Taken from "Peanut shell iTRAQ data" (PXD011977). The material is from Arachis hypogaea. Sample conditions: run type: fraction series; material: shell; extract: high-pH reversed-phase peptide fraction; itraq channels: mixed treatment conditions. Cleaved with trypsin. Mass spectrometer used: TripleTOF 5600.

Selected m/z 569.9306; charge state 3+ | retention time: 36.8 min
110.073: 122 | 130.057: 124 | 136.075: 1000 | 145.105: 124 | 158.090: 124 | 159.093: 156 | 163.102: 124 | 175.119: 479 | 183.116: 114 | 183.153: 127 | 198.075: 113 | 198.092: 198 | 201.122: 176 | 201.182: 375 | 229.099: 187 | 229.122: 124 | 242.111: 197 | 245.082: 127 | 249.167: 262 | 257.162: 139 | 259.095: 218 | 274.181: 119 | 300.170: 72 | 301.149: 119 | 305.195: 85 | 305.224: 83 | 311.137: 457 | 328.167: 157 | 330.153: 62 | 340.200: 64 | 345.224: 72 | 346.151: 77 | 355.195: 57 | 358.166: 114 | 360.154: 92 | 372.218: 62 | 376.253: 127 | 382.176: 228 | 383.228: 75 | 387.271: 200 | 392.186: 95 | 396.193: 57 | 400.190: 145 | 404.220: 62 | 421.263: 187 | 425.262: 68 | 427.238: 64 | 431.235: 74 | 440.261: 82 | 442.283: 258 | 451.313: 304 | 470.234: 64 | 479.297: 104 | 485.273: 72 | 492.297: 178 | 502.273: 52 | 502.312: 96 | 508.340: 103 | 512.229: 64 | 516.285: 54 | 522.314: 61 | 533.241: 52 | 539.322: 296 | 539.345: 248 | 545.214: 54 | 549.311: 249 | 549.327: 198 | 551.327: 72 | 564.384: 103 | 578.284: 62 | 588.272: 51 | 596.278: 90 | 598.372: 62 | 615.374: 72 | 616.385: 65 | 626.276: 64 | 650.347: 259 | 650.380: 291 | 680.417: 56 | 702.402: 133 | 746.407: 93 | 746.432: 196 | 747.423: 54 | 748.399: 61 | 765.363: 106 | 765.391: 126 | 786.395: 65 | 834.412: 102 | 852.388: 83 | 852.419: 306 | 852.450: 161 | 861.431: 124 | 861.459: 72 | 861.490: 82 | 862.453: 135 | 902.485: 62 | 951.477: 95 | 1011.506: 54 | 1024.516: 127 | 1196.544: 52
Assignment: (ac)-AQSAIDEVSDTGAFVR [almost certain]
Molecular formula: C72H114N20O28 | Mass error: -24.1 ppm | Explained intensity: 23% | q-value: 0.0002 | From protein: GST C-terminal domain-containing protein (Ahy_B04g070758, A0A444ZJ26) | Location: 2-17 | Taxon: Arachis hypogaea | Residues the ladder does not order: A1-Q2, S3-A4, I5-E7, D10-T11, F14-V15
Peaks accounted for: 175.119 [y1], 311.137 [b3-H2O], 852.419 [y8], 549.311 [y5], 382.176 [b4-H2O], 242.111 [b2], 421.263 [y3], 492.297 [y4], 400.190 [b4], 257.162 [y2-NH3], 765.391 [y7], 158.090 [y1-NH3], 301.149 [a3], 834.412 [y8-H2O], 951.477 [y9]